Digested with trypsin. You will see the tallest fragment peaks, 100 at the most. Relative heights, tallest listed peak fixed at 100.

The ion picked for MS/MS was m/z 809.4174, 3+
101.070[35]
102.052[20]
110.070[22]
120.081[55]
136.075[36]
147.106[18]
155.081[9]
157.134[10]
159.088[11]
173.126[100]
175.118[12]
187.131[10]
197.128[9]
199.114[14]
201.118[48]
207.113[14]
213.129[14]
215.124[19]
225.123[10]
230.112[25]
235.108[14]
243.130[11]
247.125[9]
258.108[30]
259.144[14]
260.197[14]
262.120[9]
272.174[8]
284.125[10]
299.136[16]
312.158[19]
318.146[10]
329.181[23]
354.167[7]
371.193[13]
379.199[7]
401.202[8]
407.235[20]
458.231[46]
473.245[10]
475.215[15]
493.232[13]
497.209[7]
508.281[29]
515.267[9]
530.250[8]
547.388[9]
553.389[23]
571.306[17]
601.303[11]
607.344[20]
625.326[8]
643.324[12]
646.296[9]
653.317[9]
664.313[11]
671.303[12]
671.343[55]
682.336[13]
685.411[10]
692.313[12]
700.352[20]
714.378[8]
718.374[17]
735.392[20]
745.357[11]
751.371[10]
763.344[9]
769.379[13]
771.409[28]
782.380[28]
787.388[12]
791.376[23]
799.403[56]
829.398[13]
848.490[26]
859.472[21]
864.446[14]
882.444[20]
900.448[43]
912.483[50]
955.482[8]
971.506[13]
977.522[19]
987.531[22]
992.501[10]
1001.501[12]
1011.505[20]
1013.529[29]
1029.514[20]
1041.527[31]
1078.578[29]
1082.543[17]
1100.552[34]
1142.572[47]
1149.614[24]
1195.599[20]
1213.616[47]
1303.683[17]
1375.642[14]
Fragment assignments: y2 +LK = 260.20 | y3 +M(+15.99) = 407.24 | y4 +T = 508.28 | y5 +Y = 671.34 | y6 +Q = 799.40 | y7 +I = 912.48 | y8 +E = 1041.53 | y9 +T = 1142.57 | b3 +SIQ = 329.18 | b4 +E = 458.23 | b5 +I = 571.31 | b6 +E = 700.35 | b7 +S = 787.39 | b9 +LE = 1029.51 | b10 +A = 1100.55 | b11 +L = 1213.62 | y5-CH4SO = 607.34 | y6-NH3 = 782.38 | y7-CH4SO = 848.49 | y9-CH4SO = 1078.58 | y10-CH4SO = 1149.61 | b3-NH3 = 312.16 | b6-H2O = 682.34 | b7-H2O = 769.38 | b8-H2O = 882.44 | b9-H2O = 1011.51 | b10-H2O = 1082.54 | b11-H2O = 1195.60 | a2 = 173.13 | internal-QE-CO = 230.11 | internal-QE = 258.11 | internal-IQE = 371.19 | internal-SLEA = 401.20 | immonium Q = 101.07 | immonium Y = 136.08
First choice: SIQEIESLEALATEIQYTM(+15.99)LK
Estimated probability: 0.99
Modified residues: oxidation on M19
Theoretical neutral mass: 2425.2298 Da
Share of listed intensity explained: 51%
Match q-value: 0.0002
Precursor neutral mass: 2425.230 Da
Residues whose order the peaks leave open: S1-Q3, L8-E9, L20-K21